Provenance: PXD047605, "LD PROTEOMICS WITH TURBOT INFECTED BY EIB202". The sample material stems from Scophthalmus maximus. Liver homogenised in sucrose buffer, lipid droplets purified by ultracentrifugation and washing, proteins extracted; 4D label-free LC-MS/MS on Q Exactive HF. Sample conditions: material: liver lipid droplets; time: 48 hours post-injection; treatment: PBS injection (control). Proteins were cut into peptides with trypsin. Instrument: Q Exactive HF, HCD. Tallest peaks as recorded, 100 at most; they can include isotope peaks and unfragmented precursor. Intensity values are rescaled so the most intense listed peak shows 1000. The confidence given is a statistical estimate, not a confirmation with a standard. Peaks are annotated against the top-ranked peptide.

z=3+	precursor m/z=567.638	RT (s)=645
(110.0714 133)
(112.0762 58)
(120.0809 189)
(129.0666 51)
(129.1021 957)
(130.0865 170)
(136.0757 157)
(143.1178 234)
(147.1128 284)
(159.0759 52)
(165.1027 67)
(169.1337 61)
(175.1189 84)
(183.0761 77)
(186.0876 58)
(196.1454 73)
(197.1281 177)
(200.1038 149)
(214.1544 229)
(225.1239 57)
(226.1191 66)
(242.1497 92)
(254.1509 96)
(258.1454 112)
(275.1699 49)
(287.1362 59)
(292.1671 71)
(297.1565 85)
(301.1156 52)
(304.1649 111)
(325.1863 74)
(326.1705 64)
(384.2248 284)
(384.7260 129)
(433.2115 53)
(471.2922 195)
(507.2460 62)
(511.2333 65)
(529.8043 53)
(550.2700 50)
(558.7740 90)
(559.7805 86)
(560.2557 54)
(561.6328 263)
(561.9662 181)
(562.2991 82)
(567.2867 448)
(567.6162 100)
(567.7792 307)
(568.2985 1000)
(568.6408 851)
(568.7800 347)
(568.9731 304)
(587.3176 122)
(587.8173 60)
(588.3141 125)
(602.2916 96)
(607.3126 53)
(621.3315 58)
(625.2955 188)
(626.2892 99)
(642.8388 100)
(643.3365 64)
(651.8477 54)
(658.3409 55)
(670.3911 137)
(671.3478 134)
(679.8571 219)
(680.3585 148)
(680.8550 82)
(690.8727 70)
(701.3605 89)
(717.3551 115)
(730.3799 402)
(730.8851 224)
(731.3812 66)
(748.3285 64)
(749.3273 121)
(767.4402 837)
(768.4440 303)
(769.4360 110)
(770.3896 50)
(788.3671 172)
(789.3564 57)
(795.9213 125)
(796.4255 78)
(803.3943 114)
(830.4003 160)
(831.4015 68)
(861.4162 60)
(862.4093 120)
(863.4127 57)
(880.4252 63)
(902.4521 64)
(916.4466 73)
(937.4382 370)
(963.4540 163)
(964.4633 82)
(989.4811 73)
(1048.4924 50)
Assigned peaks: 147.1128 y1 | 275.1699 y2 | 471.2922 y4 | 670.3911 y7 | 767.4402 y8 | 384.2248 y8(2+) | 529.8043 y10(2+) | 587.3176 y11(2+) | 679.8571 y13(2+) | 730.3799 y14(2+) | 242.1497 b2 | 129.1021 y1-H2O | 130.0865 y1-NH3 | 258.1454 y2-NH3 | 642.8388 y12-NH3(2+) | 671.3478 y13-NH3(2+) | 225.1239 b2-NH3 | 325.1863 b3-H2O | 326.1705 b3-NH3 | 625.2955 b6-H2O | 916.4466 b8-H2O | 214.1544 a2 | 561.6328 parent-H2O(3+) | 129.0666 int(GA) | 159.0759 int(TG) | 169.1337 int(PV-CO) | 186.0876 int(GQ) | 197.1281 int(PV) | 200.1038 int(GAA) | 226.1191 int(PGA) | 287.1362 int(TGQ) | 292.1671 int(YK) | 297.1565 int(PGAA) | 301.1156 int(GQD) | 136.0757 imm(Y) | 384.7260 y8(2+)+i | 561.9662 parent-H2O(3+)+i | 562.2991 parent-H2O(3+)+2i | 587.8173 y11(2+)+i | 643.3365 y12-NH3(2+)+i | 680.3585 y13(2+)+i | 680.8550 y13(2+)+2i | 730.8851 y14(2+)+i | 731.3812 y14(2+)+2i | 768.4440 y8+i
Top candidate: QLTGQDYKPGAAPVQK (99%)
Modified residues: none; Theoretical neutral mass: 1699.8893 Da; Backbone bonds with an ion: 9 of 15; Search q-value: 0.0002; Order not shown by the fragments: Q1-L2, G4-Q5, Y7-K8, G10-A12, P13-V14